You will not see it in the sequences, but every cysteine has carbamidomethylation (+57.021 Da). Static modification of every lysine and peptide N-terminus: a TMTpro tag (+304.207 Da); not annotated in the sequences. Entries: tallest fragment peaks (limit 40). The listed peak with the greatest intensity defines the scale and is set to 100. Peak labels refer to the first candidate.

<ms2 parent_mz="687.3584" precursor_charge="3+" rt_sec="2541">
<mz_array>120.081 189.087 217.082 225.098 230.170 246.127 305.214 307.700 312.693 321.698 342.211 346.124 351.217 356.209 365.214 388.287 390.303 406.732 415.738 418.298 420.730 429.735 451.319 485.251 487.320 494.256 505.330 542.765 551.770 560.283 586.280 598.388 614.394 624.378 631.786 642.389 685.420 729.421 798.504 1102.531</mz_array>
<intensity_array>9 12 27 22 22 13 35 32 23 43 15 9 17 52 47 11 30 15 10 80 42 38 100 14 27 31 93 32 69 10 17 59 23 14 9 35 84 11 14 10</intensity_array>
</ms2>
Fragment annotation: {"120.081": "immonium F", "189.087": "int. SE-CO", "217.082": "int. SE", "225.098": "int. SH", "305.214": "whole tag", "312.693": "b3-H2O^2", "321.698": "b3^2", "346.124": "int. SEE", "356.209": "b4-H2O^2", "365.214": "b4^2", "390.303": "a1", "418.298": "b1", "420.730": "b5-H2O^2", "429.735": "b5^2", "451.319": "y1", "485.251": "b6-H2O^2", "487.320": "b2-H2O", "494.256": "b6^2", "505.330": "b2", "542.765": "b7-H2O^2", "551.770": "b7^2", "598.388": "y2", "614.394": "a3", "624.378": "b3-H2O", "631.786": "b8^2", "642.389": "b3", "685.420": "y3", "729.421": "b4", "798.504": "y4", "1102.531": "b7"}
Proposed peptide: ISHSEEDCLSFK (99%)
Modifications: only the fixed ones
Formula: C77[13C]14H144N18[15N]4O29S
Matched intensity: 87%
Backbone bonds with an ion: 11 of 11
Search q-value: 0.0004
From protein: Complement C3 (C3, P01026)
Precursor neutral mass: 2059.053 Da
Order not fixed by the main ion series: none

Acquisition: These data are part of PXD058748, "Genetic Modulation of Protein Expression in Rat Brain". The sample material stems from Rattus norvegicus. Conditions of this sample: material: whole brain. The sample was digested using trypsin. Peptides were fragmented with HCD and the spectra were recorded on Orbitrap Fusion.